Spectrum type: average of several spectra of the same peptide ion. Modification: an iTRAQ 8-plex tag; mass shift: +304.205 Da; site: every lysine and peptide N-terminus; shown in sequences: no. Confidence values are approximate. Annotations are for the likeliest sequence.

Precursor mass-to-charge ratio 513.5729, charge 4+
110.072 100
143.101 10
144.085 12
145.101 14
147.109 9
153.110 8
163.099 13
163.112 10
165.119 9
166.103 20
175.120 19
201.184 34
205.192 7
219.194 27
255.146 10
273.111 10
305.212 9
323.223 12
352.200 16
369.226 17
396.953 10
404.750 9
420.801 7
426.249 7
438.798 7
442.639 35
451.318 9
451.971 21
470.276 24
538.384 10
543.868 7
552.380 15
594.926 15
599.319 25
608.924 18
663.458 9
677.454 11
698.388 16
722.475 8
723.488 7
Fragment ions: 110.072 [imm H] | 175.120 [y(1)] | 255.146 [y(2)-NH3] | 305.212 [intact tag] | 352.200 [y(3)-NH3] | 369.226 [y(3)] | 438.798 [b(2)-NH3++] | 451.971 [b(6)+++] | 470.276 [y(4)] | 543.868 [b(4)-NH3++] | 552.380 [b(4)++] | 599.319 [y(5)] | 608.924 [b(5)++] | 677.454 [b(6)++] | 698.388 [y(6)]
Putative IDs: {"KRPLLHVETPPR": "99%"}
Modified residues: only the fixed ones | Chemical formula: C79[13C]14H159N27[15N]2O22 | Matched intensity: 49% | Bond coverage: 7 of 11 | From protein: Shikimate kinase 1 (aroK, P0A6D7) | Location: 119-130 | Taxon: Escherichia coli | Residues whose order the peaks leave open: K1-L4

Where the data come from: The sample analysed here came from Escherichia coli. The spectra were recorded with HCD fragmentation.